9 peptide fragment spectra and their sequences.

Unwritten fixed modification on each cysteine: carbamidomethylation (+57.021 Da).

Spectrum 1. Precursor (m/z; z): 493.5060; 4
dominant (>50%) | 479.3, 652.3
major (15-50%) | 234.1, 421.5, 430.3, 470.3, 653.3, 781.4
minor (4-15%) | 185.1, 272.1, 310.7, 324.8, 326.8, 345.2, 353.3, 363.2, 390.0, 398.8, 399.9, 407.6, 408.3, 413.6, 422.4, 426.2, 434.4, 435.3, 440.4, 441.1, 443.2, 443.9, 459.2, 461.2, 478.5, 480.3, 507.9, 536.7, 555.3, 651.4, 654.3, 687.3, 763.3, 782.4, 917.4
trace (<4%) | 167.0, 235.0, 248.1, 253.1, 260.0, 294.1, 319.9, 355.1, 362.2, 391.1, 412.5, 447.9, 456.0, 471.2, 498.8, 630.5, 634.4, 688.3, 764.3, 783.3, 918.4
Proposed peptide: R[+10.0083]R[+10.0083]GEEGHDPK[+8.0142]EPEQLR[+10.0083]
Estimated probability: 99%
What each peak is:
y1	185.1
y5(2+)	326.8
a3	362.2
y3-H2O	408.3
y3	426.2
b8-H2O(2+)	470.3
b8(2+)	479.3
y8(2+)	507.9
y4	555.3
y5	652.3
y5 13C	653.3
b6-H2O	687.3
y6-H2O	763.3
y6	781.4
y6 13C	782.4
y7	917.4
y7 13C	918.4

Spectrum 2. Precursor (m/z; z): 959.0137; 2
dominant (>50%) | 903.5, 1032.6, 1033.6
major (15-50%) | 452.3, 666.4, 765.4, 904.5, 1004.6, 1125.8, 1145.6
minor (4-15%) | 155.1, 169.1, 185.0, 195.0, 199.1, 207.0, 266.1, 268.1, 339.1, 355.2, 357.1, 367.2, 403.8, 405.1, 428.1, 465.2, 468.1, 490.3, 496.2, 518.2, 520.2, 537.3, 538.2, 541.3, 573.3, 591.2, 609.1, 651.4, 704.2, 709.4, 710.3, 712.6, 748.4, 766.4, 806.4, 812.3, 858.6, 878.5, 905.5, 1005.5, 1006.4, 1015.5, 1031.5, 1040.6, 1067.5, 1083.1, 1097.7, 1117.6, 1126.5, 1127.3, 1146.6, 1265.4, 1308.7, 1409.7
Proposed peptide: AYDGTTYLPGIVGLNNIK[+8.0142]
Estimated probability: 99%
What each peak is:
y1	155.1
a2	207.0
y2	268.1
y9(2+)	468.1
y4	496.2
y11(2+)	573.3
b6-H2O or y5-H2O	591.2
b6	609.1
y6	666.4
y7-NH3	748.4
y7	765.4
y7 13C	766.4
y8	878.5
y10-NH3	1015.5
y10	1032.6
y10 13C	1033.6
y11	1145.6
y11 13C	1146.6
y12	1308.7
y13	1409.7

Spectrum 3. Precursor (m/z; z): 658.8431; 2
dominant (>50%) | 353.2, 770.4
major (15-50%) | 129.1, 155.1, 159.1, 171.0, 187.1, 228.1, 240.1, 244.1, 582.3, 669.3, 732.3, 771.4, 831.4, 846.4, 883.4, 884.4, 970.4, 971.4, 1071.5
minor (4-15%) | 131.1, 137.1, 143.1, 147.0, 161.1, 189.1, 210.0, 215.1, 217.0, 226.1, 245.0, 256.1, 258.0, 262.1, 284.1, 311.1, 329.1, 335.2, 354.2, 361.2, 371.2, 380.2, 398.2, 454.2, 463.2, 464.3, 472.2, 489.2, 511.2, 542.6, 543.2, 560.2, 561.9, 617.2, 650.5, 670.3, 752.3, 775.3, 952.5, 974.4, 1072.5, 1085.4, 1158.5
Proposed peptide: ASSTSLTSTQPTK[+8.0142]
Estimated probability: 99%
What each peak is:
a2	131.1
y1-H2O	137.1
y1	155.1
b2	159.1
b3-H2O	228.1
y2	256.1
b4-H2O	329.1
y3-H2O or y6(2+)	335.2
y3	353.2
y3 13C	354.2
y4-NH3	464.3
y5	582.3
precursor-NH3(2+)	650.5
y6	669.3
y6 13C	670.3
y7-H2O	752.3
y7	770.4
y7 13C	771.4
y8	883.4
y8 13C	884.4
y9-H2O	952.5
y9	970.4
y9 13C	971.4
y10	1071.5
y10 13C	1072.5
y11	1158.5

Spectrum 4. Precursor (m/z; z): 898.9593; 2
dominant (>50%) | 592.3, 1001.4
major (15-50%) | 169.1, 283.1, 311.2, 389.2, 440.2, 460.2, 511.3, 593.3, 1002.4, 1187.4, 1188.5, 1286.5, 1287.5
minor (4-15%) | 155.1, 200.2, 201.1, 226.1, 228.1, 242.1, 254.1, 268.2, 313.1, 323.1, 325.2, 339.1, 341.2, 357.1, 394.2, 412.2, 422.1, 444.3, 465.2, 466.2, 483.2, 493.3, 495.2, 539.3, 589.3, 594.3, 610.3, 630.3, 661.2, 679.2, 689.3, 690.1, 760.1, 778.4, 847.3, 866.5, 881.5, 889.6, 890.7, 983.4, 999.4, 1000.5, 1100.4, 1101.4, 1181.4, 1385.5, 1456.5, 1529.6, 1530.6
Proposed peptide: APVGSVVSVPSQSSASSDK[+8.0142]
Estimated probability: 99%
What each peak is:
y1	155.1
b2	169.1
b3	268.2
b4	325.2
y3-H2O	339.1
y3	357.1
b5-H2O	394.2
b5	412.2
y4	444.3
a6	483.2
b6-H2O	493.3
b6	511.3
b7-H2O	592.3
b7	610.3
b8-H2O	679.2
y7	689.3
y7 13C	690.1
b9-H2O	778.4
y10-H2O	983.4
y10	1001.4
y10 13C	1002.4
y11	1100.4
y11 13C	1101.4
y12	1187.4
y12 13C	1188.5
y13	1286.5
y13 13C	1287.5
y14	1385.5
y16	1529.6
y16 13C	1530.6

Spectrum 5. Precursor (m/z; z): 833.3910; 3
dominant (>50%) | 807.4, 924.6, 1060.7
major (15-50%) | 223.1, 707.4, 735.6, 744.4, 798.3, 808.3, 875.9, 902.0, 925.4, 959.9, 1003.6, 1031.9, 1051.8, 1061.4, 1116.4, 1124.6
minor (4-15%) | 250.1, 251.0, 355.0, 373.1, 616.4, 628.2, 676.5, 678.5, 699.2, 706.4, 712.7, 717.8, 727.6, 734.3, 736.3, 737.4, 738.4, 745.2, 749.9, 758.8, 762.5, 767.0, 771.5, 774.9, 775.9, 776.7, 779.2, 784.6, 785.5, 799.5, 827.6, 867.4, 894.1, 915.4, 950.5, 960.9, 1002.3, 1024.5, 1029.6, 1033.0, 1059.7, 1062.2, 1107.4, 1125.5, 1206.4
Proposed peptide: SYQGGSAPHPSGR[+10.0083]PTHHGYSQNR[+10.0083]
Estimated probability: 99%
What each peak is:
a2	223.1
b2	251.0
y12-H2O(2+)	706.4
y6	734.3
y13(2+)	758.8
y14(2+)	807.4
precursor-H2O(3+)	827.6
y15(2+)	875.9
y16(2+)	924.6
y17(2+)	959.9
y18(2+)	1003.6
y19(2+)	1031.9
y20(2+)	1060.7
y21(2+)	1124.6

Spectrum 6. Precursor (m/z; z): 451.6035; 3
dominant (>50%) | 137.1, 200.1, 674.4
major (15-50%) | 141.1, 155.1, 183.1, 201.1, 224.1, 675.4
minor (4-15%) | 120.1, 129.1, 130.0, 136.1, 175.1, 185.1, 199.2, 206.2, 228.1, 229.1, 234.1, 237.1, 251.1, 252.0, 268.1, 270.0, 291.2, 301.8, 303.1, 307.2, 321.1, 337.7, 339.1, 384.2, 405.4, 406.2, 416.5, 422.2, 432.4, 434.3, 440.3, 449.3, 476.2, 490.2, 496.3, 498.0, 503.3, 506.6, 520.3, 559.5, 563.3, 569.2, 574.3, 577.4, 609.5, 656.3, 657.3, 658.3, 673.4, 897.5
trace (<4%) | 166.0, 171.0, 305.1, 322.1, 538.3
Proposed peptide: NILDSK[+8.0142]PTANK[+8.0142]K[+8.0142]
Estimated probability: 99%
What each peak is:
y1-H2O	137.1
y1	155.1
a2	200.1
b2	228.1
y2	291.2
y6(2+)	337.7
y3	405.4
y8(2+)	449.3
y4	476.2
y9(2+)	506.6
y10(2+)	563.3
y5	577.4
y6	674.4
y6 13C	675.4
y8	897.5

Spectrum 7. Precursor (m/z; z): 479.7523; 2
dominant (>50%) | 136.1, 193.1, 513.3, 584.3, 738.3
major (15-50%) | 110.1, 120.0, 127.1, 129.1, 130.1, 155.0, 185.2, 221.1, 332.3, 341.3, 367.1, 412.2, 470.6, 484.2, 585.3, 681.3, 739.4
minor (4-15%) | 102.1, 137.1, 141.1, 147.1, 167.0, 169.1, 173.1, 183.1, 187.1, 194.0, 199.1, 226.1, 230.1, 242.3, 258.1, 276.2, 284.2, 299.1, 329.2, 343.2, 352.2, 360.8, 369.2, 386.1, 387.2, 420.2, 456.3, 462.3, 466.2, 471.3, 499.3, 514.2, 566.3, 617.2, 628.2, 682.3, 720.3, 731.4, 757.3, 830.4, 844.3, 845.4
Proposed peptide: GYGPATQVR[+10.0083]
Estimated probability: 99%
What each peak is:
immonium Y	136.1
y1-H2O	167.0
y1	185.2
a2	193.1
b2	221.1
y2	284.2
y6(2+)	341.3
y3	412.2
precursor-H2O(2+)	470.6
y4	513.3
y4 13C	514.2
y5-H2O	566.3
y5	584.3
y5 13C	585.3
y6	681.3
y6 13C	682.3
y7	738.3
y7 13C	739.4

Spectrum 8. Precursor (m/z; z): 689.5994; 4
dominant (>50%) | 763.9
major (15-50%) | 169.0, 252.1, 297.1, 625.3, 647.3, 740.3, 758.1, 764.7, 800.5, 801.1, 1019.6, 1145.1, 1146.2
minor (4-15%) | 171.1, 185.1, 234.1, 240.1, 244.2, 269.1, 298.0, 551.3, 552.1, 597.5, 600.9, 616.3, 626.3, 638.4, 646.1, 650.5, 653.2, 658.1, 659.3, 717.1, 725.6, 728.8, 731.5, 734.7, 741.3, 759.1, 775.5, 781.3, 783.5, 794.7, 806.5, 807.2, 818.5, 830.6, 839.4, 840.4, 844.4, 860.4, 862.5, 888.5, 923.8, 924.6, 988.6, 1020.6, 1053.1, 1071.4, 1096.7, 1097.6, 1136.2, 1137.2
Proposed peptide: VAPAQPSEEGPGR[+10.0083]K[+8.0142]DENK[+8.0142]VDGMNAPK[+8.0142]
Estimated probability: 99%
What each peak is:
b2	171.1
a3	240.1
y2	252.1
y5-NH3	551.3
y16(3+)	597.5
y6	625.3
y6 13C	626.3
y20(3+)	731.5
y7	740.3
y7 13C	741.3
y21(3+)	763.9
y22(3+)	806.5
y14(2+)	818.5
y8	839.4
y8 13C	840.4
y24(3+)	862.5
y17(2+)	923.8
y18(2+)	988.6
y19(2+)	1053.1
y10-H2O	1071.4
y20(2+)	1096.7
y21-H2O(2+)	1136.2
y21(2+)	1145.1

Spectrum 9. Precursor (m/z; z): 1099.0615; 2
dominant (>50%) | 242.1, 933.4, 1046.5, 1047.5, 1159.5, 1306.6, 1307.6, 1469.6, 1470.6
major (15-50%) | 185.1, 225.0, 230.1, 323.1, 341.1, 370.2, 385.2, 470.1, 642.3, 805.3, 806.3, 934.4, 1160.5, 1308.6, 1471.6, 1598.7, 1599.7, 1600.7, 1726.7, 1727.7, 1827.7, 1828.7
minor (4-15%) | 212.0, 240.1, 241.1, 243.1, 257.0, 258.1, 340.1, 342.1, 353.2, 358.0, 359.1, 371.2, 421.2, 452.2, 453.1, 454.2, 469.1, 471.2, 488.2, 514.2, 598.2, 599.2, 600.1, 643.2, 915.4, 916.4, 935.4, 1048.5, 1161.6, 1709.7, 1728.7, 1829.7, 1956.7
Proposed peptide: LQQTQEYFIIQYQESLR[+10.0083]
Estimated probability: 99%
What each peak is:
y1	185.1
b2-NH3	225.0
b2	242.1
b3-NH3	353.2
b3	370.2
y3	385.2
b4-H2O	453.1
b4	471.2
y4	514.2
b5	599.2
y5	642.3
y6	805.3
y6 13C	806.3
y7-H2O	915.4
y7-NH3	916.4
y7	933.4
y7 13C	934.4
y8	1046.5
y8 13C	1047.5
y9	1159.5
y9 13C	1160.5
y10	1306.6
y10 13C	1307.6
y11	1469.6
y11 13C	1470.6
y12	1598.7
y12 13C	1599.7
y13-NH3	1709.7
y13	1726.7
y13 13C	1727.7

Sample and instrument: The analysed material came from Homo sapiens. The measurements were made on Orbitrap Fusion. Fragments were measured at unit resolution, so match them within 0.5 m/z.